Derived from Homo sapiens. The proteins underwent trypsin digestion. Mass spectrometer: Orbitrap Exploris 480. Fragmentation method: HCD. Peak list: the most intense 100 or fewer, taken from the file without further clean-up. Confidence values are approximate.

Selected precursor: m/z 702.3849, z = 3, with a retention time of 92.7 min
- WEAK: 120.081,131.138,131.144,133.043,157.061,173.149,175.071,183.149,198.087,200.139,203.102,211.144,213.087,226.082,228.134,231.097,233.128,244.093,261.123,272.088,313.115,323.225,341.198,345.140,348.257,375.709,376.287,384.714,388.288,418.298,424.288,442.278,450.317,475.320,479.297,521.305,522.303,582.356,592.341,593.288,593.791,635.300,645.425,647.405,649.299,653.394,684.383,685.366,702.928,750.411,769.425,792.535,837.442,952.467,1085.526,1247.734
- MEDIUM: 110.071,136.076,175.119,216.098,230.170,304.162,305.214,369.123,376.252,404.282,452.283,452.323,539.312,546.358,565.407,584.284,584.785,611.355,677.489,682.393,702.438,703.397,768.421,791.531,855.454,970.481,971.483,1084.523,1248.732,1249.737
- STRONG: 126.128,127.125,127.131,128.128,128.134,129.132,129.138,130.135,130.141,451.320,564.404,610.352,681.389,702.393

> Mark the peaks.
451.320 y1 +K(tmtpro) | 564.404 y2 +I | 677.489 y3 +L | 791.531 y4 +N | 452.283 b1 +(tmtpro)-F | 539.312 b2 +S | 610.352 b3 +A | 681.389 b4 +A | 768.421 b5 +S | 855.454 b6 +S | 970.481 b7 +D | 1084.523 b8 +N | 521.305 b2-H2O | 592.341 b3-H2O | 750.411 b5-H2O | 837.442 b6-H2O | 952.467 b7-H2O | 424.288 a1 | 582.356 a3 | 653.394 a4 | 157.061 internal SS-H2O | 175.071 internal SS | 198.087 internal NT-H2O | 200.139 internal NL-CO | 203.102 internal TE-CO | 213.087 internal TE-H2O | 216.098 internal NT | 226.082 internal EN-H2O | 228.134 internal NL | 231.097 internal TE | 244.093 internal EN | 345.140 internal NTE | 120.081 F immonium | 305.214 cleaved tag | 126.128 reporter ion | 127.125 reporter ion | 127.131 reporter ion | 128.128 reporter ion | 128.134 reporter ion | 129.132 reporter ion | 129.138 reporter ion | 130.135 reporter ion | 130.141 reporter ion | 131.138 reporter ion | 131.144 reporter ion | 452.323 y1 M+1 | 565.407 y2 M+1 | 611.355 b3 M+1 | 682.393 b4 M+1 | 769.425 b5 M+1 | 792.535 y4 M+1 | 971.483 b7 M+1 | 1085.526 b8 M+1

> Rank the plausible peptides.
(tmtpro)-FSAASSDNTENLIK(tmtpro) [secure, 99%]

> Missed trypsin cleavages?
There are none.

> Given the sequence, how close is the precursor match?
The expected m/z is 702.3839, making the error +1.5 ppm.

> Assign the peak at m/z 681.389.
What appears at m/z 681.389 is b4, namely the first 4 residues (FSAA), charge 1+.